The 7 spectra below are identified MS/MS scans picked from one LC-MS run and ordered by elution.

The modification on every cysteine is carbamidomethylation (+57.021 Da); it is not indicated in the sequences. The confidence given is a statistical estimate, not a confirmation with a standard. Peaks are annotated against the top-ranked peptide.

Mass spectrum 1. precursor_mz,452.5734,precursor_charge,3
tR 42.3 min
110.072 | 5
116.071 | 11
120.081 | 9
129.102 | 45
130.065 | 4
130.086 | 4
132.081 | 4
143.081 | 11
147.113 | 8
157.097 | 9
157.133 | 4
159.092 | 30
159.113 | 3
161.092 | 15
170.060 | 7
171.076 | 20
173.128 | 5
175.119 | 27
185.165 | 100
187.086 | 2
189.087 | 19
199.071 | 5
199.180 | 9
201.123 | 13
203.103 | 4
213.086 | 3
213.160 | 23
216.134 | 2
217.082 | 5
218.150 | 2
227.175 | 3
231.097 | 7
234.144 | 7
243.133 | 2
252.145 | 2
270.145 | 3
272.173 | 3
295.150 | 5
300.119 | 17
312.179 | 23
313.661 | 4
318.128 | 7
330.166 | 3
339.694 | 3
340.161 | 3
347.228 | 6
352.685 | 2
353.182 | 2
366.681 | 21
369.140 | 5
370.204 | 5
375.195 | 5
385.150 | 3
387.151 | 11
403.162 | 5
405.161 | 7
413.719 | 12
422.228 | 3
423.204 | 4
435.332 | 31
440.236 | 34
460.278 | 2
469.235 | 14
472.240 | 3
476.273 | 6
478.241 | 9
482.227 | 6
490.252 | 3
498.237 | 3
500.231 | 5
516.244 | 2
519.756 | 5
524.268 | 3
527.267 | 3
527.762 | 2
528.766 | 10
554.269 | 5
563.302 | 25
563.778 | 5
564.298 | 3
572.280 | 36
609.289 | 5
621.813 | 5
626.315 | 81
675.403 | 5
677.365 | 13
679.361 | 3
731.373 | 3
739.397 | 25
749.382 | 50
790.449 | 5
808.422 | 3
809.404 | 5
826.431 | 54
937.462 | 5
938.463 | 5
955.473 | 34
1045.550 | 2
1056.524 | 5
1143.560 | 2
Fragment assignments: y1 (175.119); y2 (312.179); y3 (440.236); y4 (626.315); y4++ (313.661); y5 (739.397); y5++ (370.204); y6 (826.431); y6++ (413.719); y7 (955.473); y7++ (478.241); y8 (1056.524); y8++ (528.766); y9 (1143.560); y9++ (572.280); y10++ (621.813); b2 (213.160); y2-NH3 (295.150); y3-H2O (422.228); y4-NH3 (609.289); y6-H2O (808.422); y6-NH3 (809.404); y7-H2O (937.462); y7-H2O++ (469.235); y8-H2O++ (519.756); a2 (185.165); int ST-CO (161.092); int ST-H2O (171.076); int SL-CO (173.128); int ST (189.087); int ES-H2O (199.071); int SL (201.123); int TE-CO (203.103); int TE-H2O (213.086); int ES (217.082); int TE (231.097); int STE-H2O (300.119); int STE (318.128); int ESL (330.166); int STES (405.161); int ESLW (516.244); imm H (110.072); imm W (159.092); y7-H2O iso1 (938.463)
Proposed sequence: LVSTESLWQHR, 99%
PTMs: none
Elemental formula: C60H94N18O18
Explained intensity: 63%
Bonds covered: 10 of 10
Observed mass: 1354.698 Da

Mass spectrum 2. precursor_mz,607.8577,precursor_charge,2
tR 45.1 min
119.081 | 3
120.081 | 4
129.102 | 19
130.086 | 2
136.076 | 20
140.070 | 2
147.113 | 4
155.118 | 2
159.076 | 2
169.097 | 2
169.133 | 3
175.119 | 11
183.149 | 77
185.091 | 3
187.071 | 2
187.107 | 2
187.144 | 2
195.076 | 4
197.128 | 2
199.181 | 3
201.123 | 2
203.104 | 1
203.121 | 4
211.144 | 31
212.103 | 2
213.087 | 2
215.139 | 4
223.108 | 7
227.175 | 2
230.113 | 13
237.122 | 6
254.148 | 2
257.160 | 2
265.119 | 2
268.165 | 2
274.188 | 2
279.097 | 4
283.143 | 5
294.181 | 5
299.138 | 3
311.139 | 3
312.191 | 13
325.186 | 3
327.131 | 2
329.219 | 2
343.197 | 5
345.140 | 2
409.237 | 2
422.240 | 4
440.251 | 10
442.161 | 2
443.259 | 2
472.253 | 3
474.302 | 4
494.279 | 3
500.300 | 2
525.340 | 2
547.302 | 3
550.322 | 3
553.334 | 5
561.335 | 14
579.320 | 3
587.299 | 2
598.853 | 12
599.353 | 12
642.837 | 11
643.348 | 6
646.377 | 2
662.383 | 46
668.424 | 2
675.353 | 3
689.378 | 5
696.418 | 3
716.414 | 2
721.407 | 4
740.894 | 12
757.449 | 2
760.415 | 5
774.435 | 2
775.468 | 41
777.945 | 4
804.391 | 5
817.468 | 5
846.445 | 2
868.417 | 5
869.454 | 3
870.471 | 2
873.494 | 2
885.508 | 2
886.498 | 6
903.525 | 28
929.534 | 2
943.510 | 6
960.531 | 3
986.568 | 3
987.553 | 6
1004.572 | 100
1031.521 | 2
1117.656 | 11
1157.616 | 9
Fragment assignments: y1 (175.119); y2 (274.188); y4 (474.302); y5 (561.335); y6 (662.383); y7 (775.468); y8 (903.525); y9 (1004.572); y10 (1117.656); b2 (211.144); b3 (312.191); b4 (440.251); b5 (553.334); y2-NH3 (257.160); y7-H2O (757.449); y8-H2O (885.508); y8-NH3 (886.498); y8-H2O++ (443.259); y9-H2O (986.568); y9-NH3 (987.553); y9-NH3++ (494.279); y10-H2O++ (550.322); b3-H2O (294.181); b4-H2O (422.240); a2 (183.149); a5 (525.340); p-H2O++ (598.853); int IT-CO (187.144); int IT-H2O (197.128); int SI (201.123); int TQ-H2O (212.103); int IT (215.139); int TQ (230.113); int ITQ-H2O (325.186); int ITQ (343.197); p-H2O++ iso1 (599.353)
Proposed sequence: PITQLTSSIVR, 99%
PTMs: none
Elemental formula: C53H95N15O17
Explained intensity: 66%
Bonds covered: 9 of 10
Observed mass: 1213.701 Da

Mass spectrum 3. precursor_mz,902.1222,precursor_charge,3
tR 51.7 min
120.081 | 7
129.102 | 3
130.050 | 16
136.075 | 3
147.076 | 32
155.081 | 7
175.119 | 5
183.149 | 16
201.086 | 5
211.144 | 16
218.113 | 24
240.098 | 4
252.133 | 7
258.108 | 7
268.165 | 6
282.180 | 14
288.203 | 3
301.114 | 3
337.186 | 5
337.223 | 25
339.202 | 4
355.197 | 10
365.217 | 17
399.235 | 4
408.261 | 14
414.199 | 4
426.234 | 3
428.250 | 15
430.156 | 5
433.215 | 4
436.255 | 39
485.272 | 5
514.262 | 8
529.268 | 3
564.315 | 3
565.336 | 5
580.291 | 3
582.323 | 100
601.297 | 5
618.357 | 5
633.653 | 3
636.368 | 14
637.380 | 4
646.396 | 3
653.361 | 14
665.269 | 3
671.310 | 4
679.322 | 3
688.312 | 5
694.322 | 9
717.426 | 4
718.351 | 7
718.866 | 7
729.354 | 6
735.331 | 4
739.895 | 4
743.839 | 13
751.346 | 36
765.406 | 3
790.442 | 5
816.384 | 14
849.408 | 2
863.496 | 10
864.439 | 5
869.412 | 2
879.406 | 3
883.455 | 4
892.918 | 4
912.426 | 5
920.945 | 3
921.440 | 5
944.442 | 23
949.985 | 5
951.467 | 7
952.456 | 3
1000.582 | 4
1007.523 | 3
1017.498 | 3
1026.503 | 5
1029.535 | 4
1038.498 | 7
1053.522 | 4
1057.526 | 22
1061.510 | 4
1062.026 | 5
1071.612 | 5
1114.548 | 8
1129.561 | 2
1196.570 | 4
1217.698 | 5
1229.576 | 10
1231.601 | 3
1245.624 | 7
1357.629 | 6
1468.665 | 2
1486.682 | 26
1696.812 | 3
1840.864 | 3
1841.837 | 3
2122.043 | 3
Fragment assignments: y1 (147.076); y2 (218.113); y4 (428.250); y5 (485.272); y6 (582.323); y7 (653.361); y9 (863.496); y13 (1217.698); b3 (399.235); b4 (514.262); b5 (601.297); b7 (816.384); b8 (944.442); b9 (1057.526); b9++ (529.268); b10 (1114.548); b11 (1229.576); b12 (1357.629); b12++ (679.322); b13 (1486.682); b13++ (743.839); b15 (1696.812); b17 (1840.864); b20 (2122.043); y1-NH3 (130.050); y2-NH3 (201.086); b13-H2O (1468.665); b13-NH3++ (735.331); b17-NH3++ (912.426); b19-NH3++ (1017.498); b22-H2O++ (1129.561); a9 (1029.535); int PG (155.081); int PL-CO (183.149); int PL (211.144); int QE-H2O (240.098); int PGP (252.133); int QE (258.108); int PLG (268.165); int PLA (282.180); int GDQ (301.114); int LAPG (339.202); int PLGS (355.197); int PGPL (365.217); int QLGD (414.199); int GDQE (430.156); int PLAPG (436.255); int PLGSPL (565.336)
Proposed sequence: RLEDSSQQLGDQEPLGSPLAPGPLAQ at M+1, 90%
PTMs: none
Elemental formula: C115H187N33O42
Explained intensity: 65%
Bonds covered: 18 of 25
Observed mass: 2703.345 Da (M+1 peak)

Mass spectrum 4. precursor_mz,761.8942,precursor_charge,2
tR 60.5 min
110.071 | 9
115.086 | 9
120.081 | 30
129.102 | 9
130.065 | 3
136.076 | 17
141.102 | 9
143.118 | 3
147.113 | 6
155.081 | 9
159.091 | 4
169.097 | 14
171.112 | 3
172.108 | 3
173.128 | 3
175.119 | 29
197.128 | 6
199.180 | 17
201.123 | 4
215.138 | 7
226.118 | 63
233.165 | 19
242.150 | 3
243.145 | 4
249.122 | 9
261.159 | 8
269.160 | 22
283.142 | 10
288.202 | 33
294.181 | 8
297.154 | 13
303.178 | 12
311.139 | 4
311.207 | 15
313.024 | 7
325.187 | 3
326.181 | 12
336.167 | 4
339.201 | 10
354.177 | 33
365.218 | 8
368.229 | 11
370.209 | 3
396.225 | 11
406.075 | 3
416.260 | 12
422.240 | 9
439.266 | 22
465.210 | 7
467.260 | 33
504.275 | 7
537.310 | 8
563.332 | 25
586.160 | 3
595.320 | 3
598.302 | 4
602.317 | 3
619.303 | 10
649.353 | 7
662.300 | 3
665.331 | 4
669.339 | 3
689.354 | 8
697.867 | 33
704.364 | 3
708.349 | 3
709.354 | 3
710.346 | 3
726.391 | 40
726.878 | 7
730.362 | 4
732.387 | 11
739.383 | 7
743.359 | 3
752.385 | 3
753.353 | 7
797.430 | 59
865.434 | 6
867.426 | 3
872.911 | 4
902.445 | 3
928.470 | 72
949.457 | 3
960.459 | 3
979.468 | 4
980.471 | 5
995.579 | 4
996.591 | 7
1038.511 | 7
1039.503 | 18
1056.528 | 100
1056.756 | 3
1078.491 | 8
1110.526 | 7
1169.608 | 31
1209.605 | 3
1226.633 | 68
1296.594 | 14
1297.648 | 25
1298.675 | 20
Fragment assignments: y1 (175.119); y2 (303.178); y3 (416.260); y4 (563.332); y5 (726.391); y6 (797.430); y7 (928.470); y8 (1056.528); y9 (1169.608); y10 (1226.633); y12++ (697.867); b3 (226.118); b4 (297.154); b5 (354.177); b6 (467.260); b7 (595.320); b10 (960.459); y8-NH3 (1039.503); y10-NH3 (1209.605); y12-NH3++ (689.354); b5-H2O (336.167); b8-H2O (708.349); a4 (269.160); a5 (326.181); a6 (439.266); int PA-CO (141.102); int GL-CO (143.118); int GP (155.081); int PA (169.097); int GL (171.112); int FL-CO (233.165); int LQ (242.150); int FL (261.159); int YF-CO (283.142); int YF (311.139); int PAGL (339.201); int AGLQ (370.209); int PAGLQM (598.302); imm F (120.081); imm Y (136.076)
Proposed sequence: AGPAGLQMAYFLQR, 99%
PTMs: none
Elemental formula: C69H107N19O18S
Explained intensity: 67%
Bonds covered: 12 of 13
Observed mass: 1521.774 Da

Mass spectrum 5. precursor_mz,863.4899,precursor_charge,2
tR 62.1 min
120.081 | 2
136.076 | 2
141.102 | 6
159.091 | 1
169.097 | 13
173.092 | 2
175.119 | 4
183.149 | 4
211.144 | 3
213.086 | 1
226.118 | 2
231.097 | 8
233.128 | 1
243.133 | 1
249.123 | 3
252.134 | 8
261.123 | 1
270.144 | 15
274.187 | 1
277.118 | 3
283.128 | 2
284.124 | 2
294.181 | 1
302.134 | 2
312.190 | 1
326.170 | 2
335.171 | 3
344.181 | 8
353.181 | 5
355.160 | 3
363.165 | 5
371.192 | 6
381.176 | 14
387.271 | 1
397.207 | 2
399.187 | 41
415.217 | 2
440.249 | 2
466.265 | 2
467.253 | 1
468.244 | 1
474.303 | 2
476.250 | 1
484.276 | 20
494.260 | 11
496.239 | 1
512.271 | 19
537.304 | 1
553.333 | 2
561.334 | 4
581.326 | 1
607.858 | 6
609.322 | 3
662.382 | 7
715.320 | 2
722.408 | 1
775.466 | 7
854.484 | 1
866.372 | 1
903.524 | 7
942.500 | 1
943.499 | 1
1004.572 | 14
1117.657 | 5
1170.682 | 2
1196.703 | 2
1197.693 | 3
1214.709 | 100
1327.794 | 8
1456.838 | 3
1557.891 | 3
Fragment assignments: y1 (175.119); y2 (274.187); y3 (387.271); y4 (474.303); y5 (561.334); y6 (662.382); y7 (775.466); y8 (903.524); y9 (1004.572); y10 (1117.657); y11 (1214.709); y11++ (607.858); y12 (1327.794); y13 (1456.838); y14 (1557.891); b2 (169.097); b3 (270.144); b4 (399.187); b5 (512.271); b6 (609.322); b7 (722.408); y11-H2O (1196.703); b3-H2O (252.134); b4-H2O (381.176); b5-H2O (494.260); a2 (141.102); a4 (371.192); a5 (484.276); a6 (581.326); p-H2O++ (854.484); int AT (173.092); int LP-CO (183.149); int LP (211.144); int TE-H2O (213.086); int TE (231.097); int EL (243.133); int ATE-H2O (284.124); int PIT-H2O (294.181); int ATE (302.134); int PIT (312.190); int TEL-H2O (326.170); int TEL (344.181); int ATEL (415.217); int PITQ (440.249); int PITQL (553.333)
Proposed sequence: PATELPITQLTSSIVR, 99%
PTMs: none
Elemental formula: C76H132N20O25
Explained intensity: 88%
Bonds covered: 14 of 15
Observed mass: 1724.965 Da

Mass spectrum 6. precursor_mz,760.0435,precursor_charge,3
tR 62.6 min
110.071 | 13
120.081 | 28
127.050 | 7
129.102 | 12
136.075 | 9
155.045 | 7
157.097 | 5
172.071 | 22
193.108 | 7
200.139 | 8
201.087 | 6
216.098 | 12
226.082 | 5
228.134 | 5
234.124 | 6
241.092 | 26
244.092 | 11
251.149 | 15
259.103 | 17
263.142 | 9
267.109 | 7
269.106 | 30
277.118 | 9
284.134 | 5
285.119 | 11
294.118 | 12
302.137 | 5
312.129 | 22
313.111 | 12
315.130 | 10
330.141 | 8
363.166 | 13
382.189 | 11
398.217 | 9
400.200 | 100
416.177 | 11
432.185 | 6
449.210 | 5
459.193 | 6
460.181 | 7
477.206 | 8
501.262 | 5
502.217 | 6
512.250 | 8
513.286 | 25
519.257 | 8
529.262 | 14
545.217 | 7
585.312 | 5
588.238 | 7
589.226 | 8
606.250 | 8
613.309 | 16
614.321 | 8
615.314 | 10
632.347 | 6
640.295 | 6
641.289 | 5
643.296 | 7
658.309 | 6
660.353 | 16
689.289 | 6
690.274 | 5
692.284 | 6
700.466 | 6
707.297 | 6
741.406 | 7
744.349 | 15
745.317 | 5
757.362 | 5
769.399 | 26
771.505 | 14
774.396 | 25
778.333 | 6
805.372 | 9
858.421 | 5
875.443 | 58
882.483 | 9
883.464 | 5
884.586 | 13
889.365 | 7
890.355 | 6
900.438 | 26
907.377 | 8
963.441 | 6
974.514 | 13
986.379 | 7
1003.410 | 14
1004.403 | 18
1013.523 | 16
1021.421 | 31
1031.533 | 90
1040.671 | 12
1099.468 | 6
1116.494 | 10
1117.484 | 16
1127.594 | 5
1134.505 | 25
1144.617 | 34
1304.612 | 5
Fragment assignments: y2 (263.142); y3 (400.200); y4 (513.286); y5 (660.353); y6 (774.396); y7 (875.443); y8 (974.514); y9 (1031.533); y10 (1144.617); b2 (172.071); b3 (259.103); b4 (330.141); b5 (477.206); b6 (606.250); b7 (707.297); b8 (778.333); b9 (907.377); b10 (1021.421); b11 (1134.505); b13 (1304.612); y3-H2O (382.189); y7-NH3 (858.421); y9-H2O (1013.523); y10-NH3 (1127.594); b2-NH3 (155.045); b3-H2O (241.092); b4-H2O (312.129); b4-NH3 (313.111); b5-H2O (459.193); b5-NH3 (460.181); b6-H2O (588.238); b6-NH3 (589.226); b7-H2O (689.289); b7-NH3 (690.274); b9-H2O (889.365); b9-NH3 (890.355); b10-H2O (1003.410); b10-NH3 (1004.403); b11-H2O (1116.494); b11-NH3 (1117.484); int GV-CO (129.102); int GV (157.097); int NI-CO (200.139); int AE (201.087); int TN (216.098); int EN-H2O (226.082); int NI (228.134); int EN (244.092); int IH (251.149); int HM (269.106); int FE (277.118); int ETA (302.137); int AEN (315.130); int TNF (363.166); int FIH (398.217); int TAEN (416.177); int FIHM (529.262); imm H (110.071); imm F (120.081)
Proposed sequence: GNSAFETAENILGVTNFIHML, 99%
PTMs: none
Elemental formula: C101H156N26O32S
Explained intensity: 73%
Bonds covered: 18 of 20
Observed mass: 2277.109 Da

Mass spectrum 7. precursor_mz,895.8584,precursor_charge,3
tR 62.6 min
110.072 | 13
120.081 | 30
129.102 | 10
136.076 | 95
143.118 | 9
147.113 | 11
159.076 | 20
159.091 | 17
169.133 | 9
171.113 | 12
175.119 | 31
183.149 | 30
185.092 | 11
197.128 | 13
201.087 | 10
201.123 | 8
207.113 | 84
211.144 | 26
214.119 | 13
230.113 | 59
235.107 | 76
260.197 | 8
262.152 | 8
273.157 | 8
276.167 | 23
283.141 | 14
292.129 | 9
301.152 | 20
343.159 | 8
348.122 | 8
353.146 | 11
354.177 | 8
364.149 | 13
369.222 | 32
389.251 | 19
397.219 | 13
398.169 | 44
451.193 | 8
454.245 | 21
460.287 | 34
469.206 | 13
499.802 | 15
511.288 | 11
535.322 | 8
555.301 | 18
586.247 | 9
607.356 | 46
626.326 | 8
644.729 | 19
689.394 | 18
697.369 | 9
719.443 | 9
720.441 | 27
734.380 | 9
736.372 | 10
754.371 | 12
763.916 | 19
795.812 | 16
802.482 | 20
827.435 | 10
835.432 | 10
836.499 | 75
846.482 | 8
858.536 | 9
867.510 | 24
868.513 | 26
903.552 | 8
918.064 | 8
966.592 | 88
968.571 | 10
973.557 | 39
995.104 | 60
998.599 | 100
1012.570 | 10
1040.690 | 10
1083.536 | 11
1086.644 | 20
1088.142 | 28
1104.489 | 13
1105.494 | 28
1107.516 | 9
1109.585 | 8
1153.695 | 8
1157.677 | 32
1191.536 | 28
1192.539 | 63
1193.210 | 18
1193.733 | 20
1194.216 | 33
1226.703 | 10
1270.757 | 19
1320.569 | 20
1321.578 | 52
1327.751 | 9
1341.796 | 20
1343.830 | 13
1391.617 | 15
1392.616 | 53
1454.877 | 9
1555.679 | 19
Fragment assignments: y1 (175.119); y3 (369.222); y8 (836.499); y9 (973.557); y10 (1086.644); y11 (1157.677); y12 (1270.757); y13 (1341.796); y14 (1454.877); y18++ (918.064); y19++ (966.592); y20++ (995.104); y21++ (1088.142); y23++ (1193.210); b2 (159.076); b3 (230.113); b4 (301.152); b6 (511.288); b7 (697.369); b4-H2O (283.141); b8-H2O (736.372); a4 (273.157); int AAA (214.119); int PLWG (454.245); imm H (110.072); imm W (159.091)
Proposed sequence: SAAAPLWGPPGLLLAIALHPALSVPPR, 99%
PTMs: none
Elemental formula: C128H205N33O30
Explained intensity: 31%
Bonds covered: 16 of 26
Observed mass: 2684.553 Da

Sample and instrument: Biological source: Homo sapiens. MS/MS fragmentation: HCD.